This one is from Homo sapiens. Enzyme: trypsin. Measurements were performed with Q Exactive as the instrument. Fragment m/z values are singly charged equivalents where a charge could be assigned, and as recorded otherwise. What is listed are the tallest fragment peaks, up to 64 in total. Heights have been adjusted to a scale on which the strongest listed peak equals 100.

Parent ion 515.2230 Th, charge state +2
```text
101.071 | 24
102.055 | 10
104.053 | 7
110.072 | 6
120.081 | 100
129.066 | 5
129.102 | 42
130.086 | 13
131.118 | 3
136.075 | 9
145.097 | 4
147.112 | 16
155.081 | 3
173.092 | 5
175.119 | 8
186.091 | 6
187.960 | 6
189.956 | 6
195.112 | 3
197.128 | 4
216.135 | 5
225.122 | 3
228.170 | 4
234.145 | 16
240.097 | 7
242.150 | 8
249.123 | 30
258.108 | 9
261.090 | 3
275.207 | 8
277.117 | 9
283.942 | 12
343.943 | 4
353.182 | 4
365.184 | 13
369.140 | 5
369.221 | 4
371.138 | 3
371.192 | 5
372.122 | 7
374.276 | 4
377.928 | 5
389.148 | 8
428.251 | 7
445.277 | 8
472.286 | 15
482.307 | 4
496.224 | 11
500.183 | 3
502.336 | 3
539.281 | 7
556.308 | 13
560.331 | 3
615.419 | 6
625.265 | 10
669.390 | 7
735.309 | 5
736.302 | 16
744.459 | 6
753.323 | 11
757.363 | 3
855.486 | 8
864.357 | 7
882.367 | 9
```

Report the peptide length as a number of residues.
Length: 8 residues.

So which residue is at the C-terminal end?
Lysine (K).

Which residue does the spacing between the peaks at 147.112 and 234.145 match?
With a residue mass of 87.032, serine (S) matches the gap of 87.033.

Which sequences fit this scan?
FEQEMMSK
How sure: confident
Other possibilities: n/a

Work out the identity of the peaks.
101.07: imm. Q
102.06: imm. E
104.05: imm. M
120.08: imm. F
129.10: y1-H2O
130.09: y1-NH3
147.11: y1
216.14: y2-H2O
234.15: y2
240.10: internal-EQ-H2O
249.12: a2
258.11: internal-EQ
261.09: internal-EM
277.12: b2
365.18: y3
371.14: internal-QEM-H2O
389.15: internal-QEM
496.22: y4
625.27: y5
735.31: y6-H2O
736.30: y6-NH3
753.32: y6
864.36: y7-H2O
882.37: y7